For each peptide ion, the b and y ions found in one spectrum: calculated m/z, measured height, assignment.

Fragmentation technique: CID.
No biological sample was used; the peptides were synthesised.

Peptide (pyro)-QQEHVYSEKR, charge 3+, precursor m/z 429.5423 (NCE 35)
152.111,"0.02"(y2++) 175.119,"0.17"(y1)
240.098,"0.31"(b2) 260.148,"0.21"(y4++)
303.214,"0.44"(y2) 341.680,"0.71"(y5++)
369.140,"0.05"(b3) 391.214,"0.65"(y6++)
432.257,"0.15"(y3) 459.743,"1.00"(y7++)
506.199,"0.43"(b4) 519.289,"0.83"(y4)
524.265,"0.56"(y8++) 588.294,"0.14"(y9++)
605.268,"0.60"(b5) 682.352,"0.29"(y5)
768.331,"0.11"(b6) 781.420,"0.09"(y6)
855.363,"0.02"(b7) 984.406,"0.03"(b8)

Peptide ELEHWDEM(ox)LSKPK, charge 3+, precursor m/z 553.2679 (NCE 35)
244.166,"0.36"(y2) 360.210,"0.45"(y6++)
372.177,"0.18"(b3) 424.731,"0.64"(y7++)
459.293,"1.00"(y4) 482.244,"0.27"(y8++)
509.235,"0.18"(b4) 543.714,"0.18"(b8++)
572.377,"0.82"(y5) 575.284,"0.36"(y9++)
600.255,"0.18"(b9++) 643.772,"0.64"(b10++)
708.335,"0.73"(y11++) 719.412,"0.18"(y6)
756.345,"0.55"(b12++) 764.877,"0.36"(y12++)
810.342,"0.18"(b6) 939.384,"0.09"(b7)

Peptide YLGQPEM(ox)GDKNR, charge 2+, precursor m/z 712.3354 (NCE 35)
277.155,"0.16"(b2) 289.162,"0.02"(y2)
334.176,"0.03"(b3) 417.257,"0.21"(y3)
462.235,"0.14"(b4) 481.722,"0.19"(y8++)
545.751,"0.04"(y9++) 574.262,"0.44"(y10++)
589.305,"0.05"(y5) 630.804,"0.09"(y11++)
688.330,"0.03"(b6) 736.341,"0.07"(y6)
835.365,"0.01"(b7) 865.383,"0.03"(y7)
962.436,"1.00"(y8) 1007.414,"0.10"(b9)
1147.516,"0.11"(y10)

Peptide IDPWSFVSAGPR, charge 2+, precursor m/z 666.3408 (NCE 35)
329.193,"0.04"(y3) 400.230,"0.03"(y4)
487.262,"0.06"(y5) 512.250,"0.01"(b4)
552.285,"1.00"(y10++) 586.331,"0.05"(y6)
599.282,"0.03"(b5) 609.799,"0.03"(y11++)
733.399,"0.04"(y7) 746.351,"0.03"(b6)
820.431,"0.06"(y8) 845.419,"0.03"(b7)
932.451,"0.01"(b8) 1003.488,"0.02"(b9)
1006.510,"0.01"(y9) 1103.563,"0.02"(y10)

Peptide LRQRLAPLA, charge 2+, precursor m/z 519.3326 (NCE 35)
203.139,"0.03"(y2) 270.192,"0.07"(b2)
277.680,"0.09"(b4++) 300.192,"0.25"(y3)
334.222,"0.05"(b5++) 369.740,"0.14"(b6++)
371.229,"0.04"(y4) 398.251,"0.01"(b3)
418.267,"0.08"(b7++) 462.791,"0.07"(y8++)
474.809,"0.15"(b8++) 484.313,"1.00"(y5)
554.352,"0.05"(b4) 640.414,"0.03"(y6)
738.473,"0.03"(b6) 768.473,"0.19"(y7)